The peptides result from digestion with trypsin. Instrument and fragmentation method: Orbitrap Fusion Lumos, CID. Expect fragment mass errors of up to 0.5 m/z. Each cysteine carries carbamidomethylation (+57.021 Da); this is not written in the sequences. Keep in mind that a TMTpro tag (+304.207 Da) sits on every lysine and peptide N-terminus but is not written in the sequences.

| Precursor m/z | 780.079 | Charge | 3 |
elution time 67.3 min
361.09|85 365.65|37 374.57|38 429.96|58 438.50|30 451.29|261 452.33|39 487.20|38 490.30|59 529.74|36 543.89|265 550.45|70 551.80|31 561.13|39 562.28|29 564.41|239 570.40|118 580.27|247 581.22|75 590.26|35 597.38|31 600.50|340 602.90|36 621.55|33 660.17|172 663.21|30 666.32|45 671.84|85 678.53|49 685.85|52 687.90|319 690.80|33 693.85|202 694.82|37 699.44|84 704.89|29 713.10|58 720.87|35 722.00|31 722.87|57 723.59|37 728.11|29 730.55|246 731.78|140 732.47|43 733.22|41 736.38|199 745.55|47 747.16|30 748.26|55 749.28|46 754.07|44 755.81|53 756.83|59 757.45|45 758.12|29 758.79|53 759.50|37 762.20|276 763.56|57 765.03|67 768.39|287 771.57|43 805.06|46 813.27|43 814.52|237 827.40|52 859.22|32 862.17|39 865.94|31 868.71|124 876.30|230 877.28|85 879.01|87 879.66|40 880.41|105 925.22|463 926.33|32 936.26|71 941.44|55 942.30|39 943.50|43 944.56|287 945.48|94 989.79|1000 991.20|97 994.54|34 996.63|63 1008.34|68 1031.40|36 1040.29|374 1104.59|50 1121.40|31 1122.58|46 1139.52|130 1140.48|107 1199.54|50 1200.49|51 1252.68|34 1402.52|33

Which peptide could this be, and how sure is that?
SGDPSQPLLPQHSSLETQL
Confidence in the match: 0.99

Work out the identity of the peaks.
- 989.79: b16^2
- 925.22: b15^2
- 1040.29: b17^2
- 600.50: b9^2
- 543.89: b8^2
- 564.41: b3
- 876.30: b6
- 1139.52: y10
- 868.71: b14^2
- 570.40: y10^2
- 1140.48: y10 iso1
- 879.01: y16-H2O^2
- 877.28: b6 iso1
- 361.09: y3
- 490.30: y4
- 748.26: b5
- 1199.54: b9
- 1252.68: y11

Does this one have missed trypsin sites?
Missed sites: 0.

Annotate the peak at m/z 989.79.
What appears at m/z 989.79 is b16^2, namely the first 16 residues (SGDPSQPLLPQHSSLE), charge 2+.

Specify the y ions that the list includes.
y3, y4, y10 and y11.

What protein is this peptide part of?
Band 3 anion transport protein (SLC4A1, P02730), residues 181 to 199.